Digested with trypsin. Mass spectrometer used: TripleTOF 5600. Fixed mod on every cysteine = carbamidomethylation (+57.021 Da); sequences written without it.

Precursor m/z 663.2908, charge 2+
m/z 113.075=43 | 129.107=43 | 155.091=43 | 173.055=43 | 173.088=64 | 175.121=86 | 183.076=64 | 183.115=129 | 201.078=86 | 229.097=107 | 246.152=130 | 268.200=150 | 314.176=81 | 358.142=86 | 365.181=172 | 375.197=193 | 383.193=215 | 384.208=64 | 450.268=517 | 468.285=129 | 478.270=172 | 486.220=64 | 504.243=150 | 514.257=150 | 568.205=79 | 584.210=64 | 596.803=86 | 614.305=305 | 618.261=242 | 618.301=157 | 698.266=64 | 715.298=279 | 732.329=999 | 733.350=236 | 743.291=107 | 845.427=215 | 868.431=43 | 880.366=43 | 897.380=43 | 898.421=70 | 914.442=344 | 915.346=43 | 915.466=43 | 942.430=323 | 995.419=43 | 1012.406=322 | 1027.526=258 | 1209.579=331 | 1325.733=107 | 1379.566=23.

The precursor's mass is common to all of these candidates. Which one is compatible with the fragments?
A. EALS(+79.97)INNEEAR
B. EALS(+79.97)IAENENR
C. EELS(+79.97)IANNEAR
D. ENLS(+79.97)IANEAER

A - EALS(+79.97)INNEEAR.

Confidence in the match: high
Ion assignments: 175.121 y(1), 246.152 y(2), 375.197 y(3), 504.243 y(4), 732.329 y(6), 845.427 y(7), 1012.406 y(8), 314.176 b(3), 715.298 y(6)-NH3, 914.442 y(8)-H3PO4, 1027.526 y(9)-H3PO4, 514.257 y(9)-H3PO4^2, 183.076 b(2)-H2O, 383.193 b(4)-H3PO4, 614.305 parent-H3PO4^2